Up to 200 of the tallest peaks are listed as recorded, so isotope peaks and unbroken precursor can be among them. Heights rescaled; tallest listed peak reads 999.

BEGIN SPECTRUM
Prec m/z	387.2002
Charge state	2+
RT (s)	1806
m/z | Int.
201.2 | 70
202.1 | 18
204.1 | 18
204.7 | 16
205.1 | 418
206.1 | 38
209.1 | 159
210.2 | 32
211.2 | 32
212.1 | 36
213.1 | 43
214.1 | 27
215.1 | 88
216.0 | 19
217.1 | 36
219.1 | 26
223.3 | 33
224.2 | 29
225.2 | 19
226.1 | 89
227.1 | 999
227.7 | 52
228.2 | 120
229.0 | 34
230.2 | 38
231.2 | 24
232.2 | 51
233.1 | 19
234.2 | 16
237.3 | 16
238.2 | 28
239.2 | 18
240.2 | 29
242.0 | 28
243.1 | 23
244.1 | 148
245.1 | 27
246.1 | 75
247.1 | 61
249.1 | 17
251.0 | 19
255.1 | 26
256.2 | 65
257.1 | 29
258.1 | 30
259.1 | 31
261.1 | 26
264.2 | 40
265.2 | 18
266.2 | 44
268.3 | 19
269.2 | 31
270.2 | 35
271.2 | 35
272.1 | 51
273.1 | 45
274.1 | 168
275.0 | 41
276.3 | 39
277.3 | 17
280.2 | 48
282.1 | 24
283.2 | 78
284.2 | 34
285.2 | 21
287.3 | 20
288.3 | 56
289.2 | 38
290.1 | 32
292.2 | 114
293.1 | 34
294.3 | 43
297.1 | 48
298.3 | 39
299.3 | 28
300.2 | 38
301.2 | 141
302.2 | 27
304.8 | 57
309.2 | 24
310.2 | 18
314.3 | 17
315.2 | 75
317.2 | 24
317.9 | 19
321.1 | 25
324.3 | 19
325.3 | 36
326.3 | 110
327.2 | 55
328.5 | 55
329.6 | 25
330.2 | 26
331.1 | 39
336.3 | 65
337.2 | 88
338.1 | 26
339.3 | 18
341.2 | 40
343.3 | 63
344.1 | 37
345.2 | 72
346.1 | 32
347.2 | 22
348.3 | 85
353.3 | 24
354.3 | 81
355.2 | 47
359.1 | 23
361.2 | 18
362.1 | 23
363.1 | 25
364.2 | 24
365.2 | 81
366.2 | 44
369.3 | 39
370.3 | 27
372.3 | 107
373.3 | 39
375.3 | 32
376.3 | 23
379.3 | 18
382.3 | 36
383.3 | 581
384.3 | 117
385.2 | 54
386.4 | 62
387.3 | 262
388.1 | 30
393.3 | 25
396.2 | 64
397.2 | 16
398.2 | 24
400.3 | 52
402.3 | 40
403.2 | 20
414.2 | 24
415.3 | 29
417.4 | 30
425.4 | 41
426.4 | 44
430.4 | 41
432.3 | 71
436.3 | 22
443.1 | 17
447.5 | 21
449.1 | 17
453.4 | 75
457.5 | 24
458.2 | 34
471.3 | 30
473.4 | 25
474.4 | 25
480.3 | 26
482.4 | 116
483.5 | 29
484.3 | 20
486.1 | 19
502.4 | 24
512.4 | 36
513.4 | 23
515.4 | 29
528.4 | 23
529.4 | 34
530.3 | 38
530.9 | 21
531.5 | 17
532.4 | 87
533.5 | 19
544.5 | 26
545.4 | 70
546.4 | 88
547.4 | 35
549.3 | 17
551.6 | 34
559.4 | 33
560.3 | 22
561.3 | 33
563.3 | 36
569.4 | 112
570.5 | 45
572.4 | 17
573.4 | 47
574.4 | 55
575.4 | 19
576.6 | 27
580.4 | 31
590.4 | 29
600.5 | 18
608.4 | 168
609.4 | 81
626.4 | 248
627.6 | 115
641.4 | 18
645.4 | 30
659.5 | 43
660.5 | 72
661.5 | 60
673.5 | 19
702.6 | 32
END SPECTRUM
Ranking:
1) FGSVGVAH | 0.99
Modified residues: none
Calculated mass: 772.3868 Da
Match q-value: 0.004
Order not fixed by the main ion series: A7-H8
Fragment ions: y2+ 227.1; y3+ 326.3; y4+ 383.3; y5+ 482.4; y6+ 569.4; y7+ 626.4; b2+ 205.1; b3+ 292.2; y2-H2O+ 209.1; y7-H2O+ 608.4; y4+ isotope 384.3; y5+ isotope 483.5; y6+ isotope 570.5; y7-H2O+ isotope 609.4; y7+ isotope 627.6

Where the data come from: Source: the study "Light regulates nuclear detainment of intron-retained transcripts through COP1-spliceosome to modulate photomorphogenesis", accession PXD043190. organism=Arabidopsis thaliana. The sample: genotype: DCS4 overexpression (Flag tag); treatment: immunoprecipitation bait DCS4 (Flag tag). The proteins underwent trypsin digestion. Measured on Orbitrap Fusion (HCD). MS2 resolution: low (0.5 m/z tolerance).